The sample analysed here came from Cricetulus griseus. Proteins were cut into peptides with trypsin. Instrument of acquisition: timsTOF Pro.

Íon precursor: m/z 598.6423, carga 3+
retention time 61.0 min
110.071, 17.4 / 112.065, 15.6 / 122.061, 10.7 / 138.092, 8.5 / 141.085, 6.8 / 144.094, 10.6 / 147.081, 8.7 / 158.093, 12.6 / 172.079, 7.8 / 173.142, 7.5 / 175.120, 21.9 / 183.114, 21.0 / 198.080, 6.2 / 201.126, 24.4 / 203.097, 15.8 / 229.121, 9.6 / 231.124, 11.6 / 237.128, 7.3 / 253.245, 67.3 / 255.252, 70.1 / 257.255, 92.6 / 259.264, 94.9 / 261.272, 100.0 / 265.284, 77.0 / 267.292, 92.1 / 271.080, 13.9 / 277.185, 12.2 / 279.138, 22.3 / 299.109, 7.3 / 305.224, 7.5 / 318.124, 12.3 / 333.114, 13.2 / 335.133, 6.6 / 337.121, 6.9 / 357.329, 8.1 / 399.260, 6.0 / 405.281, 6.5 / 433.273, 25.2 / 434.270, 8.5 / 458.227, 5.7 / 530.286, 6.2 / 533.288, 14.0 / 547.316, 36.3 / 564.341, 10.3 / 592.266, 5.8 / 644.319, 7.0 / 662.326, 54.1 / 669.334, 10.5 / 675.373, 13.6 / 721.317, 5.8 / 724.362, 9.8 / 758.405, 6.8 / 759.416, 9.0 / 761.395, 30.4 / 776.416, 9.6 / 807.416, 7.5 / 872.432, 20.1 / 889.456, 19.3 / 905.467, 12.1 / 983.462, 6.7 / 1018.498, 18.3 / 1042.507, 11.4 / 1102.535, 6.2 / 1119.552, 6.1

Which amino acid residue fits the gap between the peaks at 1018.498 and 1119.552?
That is a gap of 101.054, so it matches threonine (T) (residue mass 101.048).

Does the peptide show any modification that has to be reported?
The answer is yes: a TMTpro tag on the N-terminus and carbamidomethylation on C11.

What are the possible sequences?
[+304.2071]-QNQTEQVEVVC[+57.0215]R
Chance of being right: 99%

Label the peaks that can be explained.
158.093 y1-NH3; 175.120 y1; 318.124 y2-NH3; 405.281 a1; 433.273 b1; 458.227 int(TEQV); 530.286 b2-NH3; 533.288 y4; 547.316 b2; 644.319 y5-H2O; 662.326 y5; 675.373 b3; 758.405 b4-H2O; 761.395 y6; 776.416 b4; 872.432 y7-NH3; 889.456 y7; 905.467 b5; 1018.498 y8; 1102.535 y9-NH3; 1119.552 y9

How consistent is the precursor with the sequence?
The calculated m/z equals 598.6427; accordingly, the error equals -0.6 ppm.

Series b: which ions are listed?
b1, b2, b3, b4 and b5.

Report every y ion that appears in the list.
y1, y4, y5, y6, y7, y8 and y9.

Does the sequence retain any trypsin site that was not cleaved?
Missed sites: 0.